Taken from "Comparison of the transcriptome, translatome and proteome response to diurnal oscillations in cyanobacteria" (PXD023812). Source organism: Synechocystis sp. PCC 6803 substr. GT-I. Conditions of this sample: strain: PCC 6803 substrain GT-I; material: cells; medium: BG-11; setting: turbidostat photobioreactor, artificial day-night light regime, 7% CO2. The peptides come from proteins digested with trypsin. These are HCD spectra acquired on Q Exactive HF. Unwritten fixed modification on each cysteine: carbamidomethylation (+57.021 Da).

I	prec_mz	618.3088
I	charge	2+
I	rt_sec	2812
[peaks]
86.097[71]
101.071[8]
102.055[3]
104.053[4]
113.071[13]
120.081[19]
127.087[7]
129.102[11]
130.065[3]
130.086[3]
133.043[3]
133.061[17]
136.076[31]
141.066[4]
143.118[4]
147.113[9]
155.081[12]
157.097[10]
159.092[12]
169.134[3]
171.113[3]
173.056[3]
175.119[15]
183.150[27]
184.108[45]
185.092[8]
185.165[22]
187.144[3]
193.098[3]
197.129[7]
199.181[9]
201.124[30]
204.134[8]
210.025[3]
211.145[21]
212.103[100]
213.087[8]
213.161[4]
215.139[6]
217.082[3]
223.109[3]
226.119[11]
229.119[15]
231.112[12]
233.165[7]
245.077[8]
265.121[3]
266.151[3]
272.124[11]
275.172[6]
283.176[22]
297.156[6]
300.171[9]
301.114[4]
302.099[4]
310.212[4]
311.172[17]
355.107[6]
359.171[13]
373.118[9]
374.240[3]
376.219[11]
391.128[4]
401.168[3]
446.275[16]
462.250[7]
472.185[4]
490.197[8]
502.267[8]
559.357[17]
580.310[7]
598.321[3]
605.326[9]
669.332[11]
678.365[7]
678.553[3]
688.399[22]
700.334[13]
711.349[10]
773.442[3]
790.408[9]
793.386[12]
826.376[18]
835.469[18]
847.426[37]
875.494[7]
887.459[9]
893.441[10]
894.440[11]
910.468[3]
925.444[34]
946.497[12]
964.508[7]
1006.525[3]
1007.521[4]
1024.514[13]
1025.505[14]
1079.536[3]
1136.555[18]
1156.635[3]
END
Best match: [Delta:H(2)C(2)]-NAVVDMGFTAGK 85%; something unlisted 15%
Error: +1.2 ppm
Backbone bonds with an ion: 10 of 11
Protein: Orange carotenoid-binding protein (slr1963, P74102)
Location: 156-167
Organism: Synechocystis sp.
Observed mass: 1234.603 Da
Fragment matches:
147.113  y1
204.134  y2
275.172  y3
376.219  y4
580.310  y6
711.349  y7
826.376  y8
925.444  y9
1024.514  y10
141.066  b1
212.103  b2
311.172  b3
129.102  y1-18
130.086  y1-17
113.071  a1
184.108  a2
283.176  a3
104.053  imm(M)
120.081  imm(F)